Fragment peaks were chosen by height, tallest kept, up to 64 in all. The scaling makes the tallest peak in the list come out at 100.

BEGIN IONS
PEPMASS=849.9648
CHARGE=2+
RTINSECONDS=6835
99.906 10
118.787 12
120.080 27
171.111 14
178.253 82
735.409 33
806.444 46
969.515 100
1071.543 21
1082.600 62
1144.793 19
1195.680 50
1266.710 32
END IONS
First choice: EGFVALLYAAYNLVR, probability 90%
Mods: none | Chemical formula: C81H123N19O21 | Share of listed intensity explained: 72% | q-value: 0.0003
Peak identities: 120.080 (imm(F)); 171.111 (int(VA)); 735.409 (y6); 806.444 (y7); 969.515 (y8); 1082.600 (y9); 1195.680 (y10); 1266.710 (y11)

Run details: Proteins were cut into peptides with trypsin. Peptides were fragmented with HCD.